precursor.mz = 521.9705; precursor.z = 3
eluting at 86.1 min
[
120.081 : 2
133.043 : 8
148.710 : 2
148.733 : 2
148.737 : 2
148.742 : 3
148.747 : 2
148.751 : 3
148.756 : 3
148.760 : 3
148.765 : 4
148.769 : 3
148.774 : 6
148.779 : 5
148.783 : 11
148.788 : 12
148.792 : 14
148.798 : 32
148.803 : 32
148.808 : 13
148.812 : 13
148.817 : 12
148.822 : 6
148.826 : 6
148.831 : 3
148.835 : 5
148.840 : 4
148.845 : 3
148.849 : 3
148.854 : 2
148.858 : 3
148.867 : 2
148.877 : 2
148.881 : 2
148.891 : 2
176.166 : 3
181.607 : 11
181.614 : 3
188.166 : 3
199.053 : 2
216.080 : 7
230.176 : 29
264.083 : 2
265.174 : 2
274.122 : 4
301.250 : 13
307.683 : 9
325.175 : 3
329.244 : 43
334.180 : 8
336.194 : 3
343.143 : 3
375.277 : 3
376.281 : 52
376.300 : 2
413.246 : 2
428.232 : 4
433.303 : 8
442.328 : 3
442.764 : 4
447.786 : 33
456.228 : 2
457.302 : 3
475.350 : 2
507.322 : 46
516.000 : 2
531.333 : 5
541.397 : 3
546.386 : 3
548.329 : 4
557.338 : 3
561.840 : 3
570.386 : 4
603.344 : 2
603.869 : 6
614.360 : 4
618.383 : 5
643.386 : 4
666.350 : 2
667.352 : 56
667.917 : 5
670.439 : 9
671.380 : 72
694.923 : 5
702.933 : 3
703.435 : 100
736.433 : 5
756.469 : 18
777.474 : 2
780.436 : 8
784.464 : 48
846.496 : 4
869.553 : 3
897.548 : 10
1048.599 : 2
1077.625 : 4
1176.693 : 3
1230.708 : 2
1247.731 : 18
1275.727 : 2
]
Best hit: [+229.1629]-VPMGGLLC[+57.0215]MK[+229.1629]
Estimated probability: 99%
Not ruled out: none
PTMs: a TMT 6/10/11-plex tag on the N-terminus, carbamidomethylation on C8 and a TMT 6/10/11-plex tag on K10
Elemental formula: C63[13C]8H124N14[15N]2O16S3
Calculated monoisotopic mass: 1562.8752 Da
Explained intensity: 41%
Backbone bonds with an ion: 8 of 9
From protein: Tryptophanase (tnaA, Q8XB34)
Residues: 274-283
Protein's organism: Escherichia coli
Specificity: one end was not made by the enzyme
Residues the ladder does not order: P2-M3
Peak annotations:
376.28,y1
507.32,y2
667.35,y3
334.18,y3(2+)
780.44,y4
329.24,b1
557.34,b3
614.36,b4
671.38,b5
784.46,b6
897.55,b7
301.25,a1
643.39,a5
756.47,a6
869.55,a7
456.23,int(PMGGL)
133.04,immonium C(cam)

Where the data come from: Sample species: Escherichia coli. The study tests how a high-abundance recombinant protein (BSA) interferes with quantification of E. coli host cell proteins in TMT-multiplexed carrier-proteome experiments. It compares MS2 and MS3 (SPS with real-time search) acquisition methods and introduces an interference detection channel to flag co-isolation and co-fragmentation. Recorded for this sample: strain: DH5-alpha; material: cell lysate digest; medium: LB broth. Proteins were proteolysed with trypsin. Instrument: Orbitrap Fusion; fragmentation: HCD.